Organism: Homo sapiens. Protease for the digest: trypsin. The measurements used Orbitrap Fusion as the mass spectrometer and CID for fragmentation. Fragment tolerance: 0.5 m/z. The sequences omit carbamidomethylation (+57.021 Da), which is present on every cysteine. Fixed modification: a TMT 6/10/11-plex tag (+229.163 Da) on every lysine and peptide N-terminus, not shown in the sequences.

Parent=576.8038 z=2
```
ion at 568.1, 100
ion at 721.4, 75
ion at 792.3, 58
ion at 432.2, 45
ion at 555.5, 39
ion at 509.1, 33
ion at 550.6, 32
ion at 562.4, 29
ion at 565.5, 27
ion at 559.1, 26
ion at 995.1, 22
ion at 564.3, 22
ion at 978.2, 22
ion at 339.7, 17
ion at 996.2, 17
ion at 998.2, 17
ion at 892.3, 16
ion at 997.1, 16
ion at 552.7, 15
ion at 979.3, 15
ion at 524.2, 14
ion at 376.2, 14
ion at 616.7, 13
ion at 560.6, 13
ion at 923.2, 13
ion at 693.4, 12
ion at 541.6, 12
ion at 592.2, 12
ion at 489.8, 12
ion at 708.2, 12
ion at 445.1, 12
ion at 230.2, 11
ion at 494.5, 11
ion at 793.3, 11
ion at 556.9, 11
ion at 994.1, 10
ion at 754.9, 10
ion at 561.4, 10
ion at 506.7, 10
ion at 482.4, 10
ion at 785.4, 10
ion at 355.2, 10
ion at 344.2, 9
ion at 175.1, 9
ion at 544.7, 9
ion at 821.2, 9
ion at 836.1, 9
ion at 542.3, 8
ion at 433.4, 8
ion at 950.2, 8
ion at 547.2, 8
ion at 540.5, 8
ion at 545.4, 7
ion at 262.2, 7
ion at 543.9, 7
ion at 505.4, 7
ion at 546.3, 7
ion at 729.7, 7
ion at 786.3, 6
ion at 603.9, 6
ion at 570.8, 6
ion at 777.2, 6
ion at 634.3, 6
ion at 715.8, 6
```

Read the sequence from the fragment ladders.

The precursor has m/z 576.8038 and charge 2+, which gives a neutral mass of 1151.593 Da.

y series (read from the C-terminus; start 19.018, water plus a proton):
y1 175.1: +156.1 = R
y3 432.2: +257.1 = a gap consistent with A + W, or C(+57.02) + P, or E + Q, or R + T
y5 708.2: +276.0 = a gap consistent with E + F, or E + M(+15.99), or L/I + Y
Gap between the last y ion and the whole peptide (MH+): 444.4 = a gap consistent with N + T, or Q + S, after taking off the terminal +229.16

Reading from the N-terminal end, the b series starts at a proton (1.007):
b2 445.1: +444.1 = a gap consistent with N + T, or Q + S, after taking off the terminal +229.16
b3 592.2: +147.1 = F
b4 721.4: +129.2 = E
b5 792.3: +70.9 = A
Final b -> MH+ less water: 342.3 = a gap consistent with R + W

Given the precursor mass, the b ion at 792.3 and the y ion at 175.1 break bonds that are 186.2 apart: W

That gives <444.1>FEAWR; these steps do not settle the rest.

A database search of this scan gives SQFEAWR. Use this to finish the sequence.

[TMT6plex]-SQ weighs 444.254, for the gap of 444.1.
Calculated mass 1151.593 Da; observed 1151.593 Da.

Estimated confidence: probable
Peak annotations:
m/z 175.1: y1
m/z 432.2: y3
m/z 708.2: y5
m/z 445.1: b2
m/z 592.2: b3
m/z 721.4: b4
m/z 792.3: b5
m/z 344.2: y2-NH3
m/z 564.3: a3
m/z 568.1: precursor-H2O^2+
m/z 433.4: y3 13C
m/z 793.3: b5 13C